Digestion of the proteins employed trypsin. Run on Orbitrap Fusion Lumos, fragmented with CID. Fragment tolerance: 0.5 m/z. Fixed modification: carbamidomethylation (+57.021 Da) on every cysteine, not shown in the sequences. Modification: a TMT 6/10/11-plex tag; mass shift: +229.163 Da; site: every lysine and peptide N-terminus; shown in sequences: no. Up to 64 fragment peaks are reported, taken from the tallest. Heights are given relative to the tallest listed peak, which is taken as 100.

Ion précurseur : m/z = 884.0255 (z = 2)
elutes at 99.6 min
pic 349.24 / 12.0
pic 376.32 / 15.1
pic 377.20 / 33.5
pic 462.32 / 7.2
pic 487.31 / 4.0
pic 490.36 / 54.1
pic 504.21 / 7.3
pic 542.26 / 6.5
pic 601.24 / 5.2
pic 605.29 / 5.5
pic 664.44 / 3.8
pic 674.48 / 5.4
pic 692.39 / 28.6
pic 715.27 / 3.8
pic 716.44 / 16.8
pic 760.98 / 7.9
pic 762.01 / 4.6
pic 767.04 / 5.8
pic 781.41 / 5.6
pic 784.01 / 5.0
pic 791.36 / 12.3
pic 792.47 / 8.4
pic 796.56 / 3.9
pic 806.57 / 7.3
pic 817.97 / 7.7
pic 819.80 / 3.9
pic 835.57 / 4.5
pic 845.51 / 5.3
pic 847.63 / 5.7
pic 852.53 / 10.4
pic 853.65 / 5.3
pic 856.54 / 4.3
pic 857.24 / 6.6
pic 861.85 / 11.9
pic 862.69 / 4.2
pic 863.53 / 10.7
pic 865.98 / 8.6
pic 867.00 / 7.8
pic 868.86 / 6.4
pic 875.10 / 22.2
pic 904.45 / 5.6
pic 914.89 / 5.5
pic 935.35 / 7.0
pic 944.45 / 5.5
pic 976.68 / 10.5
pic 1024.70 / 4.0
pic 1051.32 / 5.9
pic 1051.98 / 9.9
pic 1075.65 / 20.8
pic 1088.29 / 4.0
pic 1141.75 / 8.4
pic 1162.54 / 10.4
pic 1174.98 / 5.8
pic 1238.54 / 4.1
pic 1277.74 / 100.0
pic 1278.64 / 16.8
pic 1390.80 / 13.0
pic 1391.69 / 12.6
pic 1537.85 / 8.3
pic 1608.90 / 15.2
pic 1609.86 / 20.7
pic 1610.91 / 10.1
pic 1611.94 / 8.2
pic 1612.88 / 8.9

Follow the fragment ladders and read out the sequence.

With m/z 884.0255 and charge 2+, the precursor has a neutral mass of 1766.036 Da.

The y ladder begins at 19.018 (water plus a proton) and is read from the C-terminus:
y1 376.32: +357.30 = K(+229.16)
y2 504.21: +127.89 = Q
y3 605.29: +101.08 = T
y4 692.39: +87.10 = S
y5 791.36: +98.97 = V
y6 904.45: +113.09 = L/I
y ion 1277.74: +373.29 = residues left unassigned
y ion 1390.80: +113.06 = L/I
End of the y ladder to MH+: 376.24 = F with the terminal +229.16

The b series goes from the N-terminus, and its starting value is a proton (1.007):
b1 377.20: +376.19 = F with the terminal +229.16
b2 490.36: +113.16 = L/I
b4 716.44: +226.08 = a gap that could be E + P, or L/I + L/I
b5 863.53: +147.09 = F
b6 976.68: +113.15 = L/I
b7 1075.65: +98.97 = V
b8 1162.54: +86.89 = S
Spacing between the final b ion and MH+ minus water: 586.49 = residues left unassigned

Result: FL<226.08>FLVSTQK, incomplete where a mass is shown. Leu and Ile weigh the same, so both are written L.

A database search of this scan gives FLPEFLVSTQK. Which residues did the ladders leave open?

Gap 226.08 -> PE (226.095)
The peptide's calculated mass is 1766.038 Da.

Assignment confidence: secure, 99%
Peak assignments:
376.32  y1+
504.21  y2+
605.29  y3+
692.39  y4+
791.36  y5+
904.45  y6+
1277.74  y9+
1390.80  y10+
377.20  b1+
490.36  b2+
716.44  b4+
863.53  b5+
976.68  b6+
1075.65  b7+
1162.54  b8+
487.31  y2-NH3+
674.48  y4-H2O+
845.51  b5-H2O+
349.24  a1+
462.32  a2+
835.57  a5+
875.10  precursor-H2O++
1278.64  y9+ 13C